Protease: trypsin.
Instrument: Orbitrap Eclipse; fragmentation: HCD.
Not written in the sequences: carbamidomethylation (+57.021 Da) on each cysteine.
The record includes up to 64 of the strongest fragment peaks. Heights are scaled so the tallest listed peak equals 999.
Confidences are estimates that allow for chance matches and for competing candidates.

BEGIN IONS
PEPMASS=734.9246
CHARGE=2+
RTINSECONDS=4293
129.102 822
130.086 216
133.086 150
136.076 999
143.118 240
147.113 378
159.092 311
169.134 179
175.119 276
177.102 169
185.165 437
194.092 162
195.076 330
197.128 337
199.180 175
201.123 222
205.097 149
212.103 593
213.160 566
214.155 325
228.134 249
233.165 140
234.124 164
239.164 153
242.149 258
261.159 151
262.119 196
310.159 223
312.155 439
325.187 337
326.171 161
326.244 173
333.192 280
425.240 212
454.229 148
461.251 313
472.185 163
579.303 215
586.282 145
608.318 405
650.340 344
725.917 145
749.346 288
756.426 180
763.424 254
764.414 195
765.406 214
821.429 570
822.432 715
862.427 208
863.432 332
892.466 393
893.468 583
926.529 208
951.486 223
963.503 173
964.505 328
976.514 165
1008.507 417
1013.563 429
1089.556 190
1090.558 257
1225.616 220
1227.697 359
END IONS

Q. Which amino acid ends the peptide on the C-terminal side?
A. Lysine, symbol K.

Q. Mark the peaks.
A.
147.11,y1 +K
756.43,y6
926.53,y8 +GI
1013.56,y9 +S
1227.70,y11 +TL
242.15,b2 +QL
963.50,b9
129.10,y1-H2O
130.09,y1-NH3
325.19,b3-H2O
326.17,b3-NH3
214.16,a2
725.92,precursor-H2O 2+
136.08,immonium Y

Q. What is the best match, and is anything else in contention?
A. QLTLSGIYSFIVK
P(correct): 0.99
Apparently also in the isolation window: DDKINYLIGGFAAGGVFGAWK (3+, m/z 733.71): y2 333.19, y4 461.25, b5 586.28, y5 608.32, b6 749.35, y8 821.43, b7 862.43, y9 892.47, b10 1089.56